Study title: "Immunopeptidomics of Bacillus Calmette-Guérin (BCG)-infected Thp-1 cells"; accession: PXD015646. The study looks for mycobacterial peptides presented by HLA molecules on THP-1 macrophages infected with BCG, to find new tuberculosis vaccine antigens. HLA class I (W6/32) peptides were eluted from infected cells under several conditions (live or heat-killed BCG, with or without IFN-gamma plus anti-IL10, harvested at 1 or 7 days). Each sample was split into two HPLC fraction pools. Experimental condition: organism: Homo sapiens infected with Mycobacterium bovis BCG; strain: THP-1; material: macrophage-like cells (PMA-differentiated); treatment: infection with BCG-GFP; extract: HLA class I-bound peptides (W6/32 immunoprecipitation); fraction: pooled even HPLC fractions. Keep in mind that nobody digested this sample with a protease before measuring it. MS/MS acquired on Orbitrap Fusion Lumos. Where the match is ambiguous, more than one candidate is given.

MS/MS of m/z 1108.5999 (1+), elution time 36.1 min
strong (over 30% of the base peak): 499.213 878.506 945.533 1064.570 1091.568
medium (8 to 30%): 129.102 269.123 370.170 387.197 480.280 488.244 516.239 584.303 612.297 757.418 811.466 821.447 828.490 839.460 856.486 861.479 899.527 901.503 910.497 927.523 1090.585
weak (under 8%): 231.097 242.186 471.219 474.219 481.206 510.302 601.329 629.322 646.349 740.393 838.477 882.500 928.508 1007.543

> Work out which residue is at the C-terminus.
Y = tyrosine.

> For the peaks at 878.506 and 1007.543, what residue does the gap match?
With a residue mass of 129.043, glutamate (E) matches the gap of 129.037.

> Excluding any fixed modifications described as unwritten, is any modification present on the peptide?
Negative.

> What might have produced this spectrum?
TERELKVAY 99%

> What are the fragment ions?
231.097 b2, 242.186 internal LK, 387.197 b3, 480.280 y4, 488.244 a4, 499.213 b4-NH3, 516.239 b4, 601.329 a5, 612.297 b5-NH3, 629.322 b5, 740.393 b6-NH3, 757.418 b6, 828.490 a7, 838.477 b7-H2O, 839.460 b7-NH3, 856.486 b7, 861.479 y7-NH3, 878.506 y7, 899.527 a8, 910.497 b8-NH3, 927.523 b8, 1007.543 y8, 1090.585 p-H2O, 1091.568 p-NH3

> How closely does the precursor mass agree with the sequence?
A theoretical m/z of 1108.5997 puts the error at +0.2 ppm.

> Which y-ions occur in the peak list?
y4, y7 and y8.

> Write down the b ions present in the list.
b2, b3, b4, b5, b6, b7 and b8.

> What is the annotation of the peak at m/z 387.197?
Ion: b3. m/z: 387.197. Corresponds to the first 3 residues (TER), charge 1+.